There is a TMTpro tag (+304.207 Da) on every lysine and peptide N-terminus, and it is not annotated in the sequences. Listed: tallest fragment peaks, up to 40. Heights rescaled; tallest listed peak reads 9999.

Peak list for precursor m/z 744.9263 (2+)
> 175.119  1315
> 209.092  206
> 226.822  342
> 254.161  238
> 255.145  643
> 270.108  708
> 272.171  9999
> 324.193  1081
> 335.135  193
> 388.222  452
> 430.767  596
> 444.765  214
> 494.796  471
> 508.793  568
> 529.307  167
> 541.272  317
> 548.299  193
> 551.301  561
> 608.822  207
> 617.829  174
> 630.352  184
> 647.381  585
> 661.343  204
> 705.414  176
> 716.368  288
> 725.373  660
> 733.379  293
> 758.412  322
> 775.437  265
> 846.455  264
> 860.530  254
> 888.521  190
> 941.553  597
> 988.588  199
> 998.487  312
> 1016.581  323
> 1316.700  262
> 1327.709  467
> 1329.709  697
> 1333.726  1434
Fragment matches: {"175.119": "y1", "548.299": "b3", "733.379": "b5", "846.455": "b6", "941.553": "y8"}
What it could be:
- GADANILQQVR	0.90
Molecular formula: C57[13C]7H110N18[15N]2O20
Calculated mass: 1487.8381 Da
Explained intensity: 10%
Measured neutral mass: 1487.838 Da
Stretches of unproven order: G1-D3, A4-N5, L7-V10

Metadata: Enzyme: trypsin. The mass spectrometer used for acquisition was Orbitrap Fusion Lumos.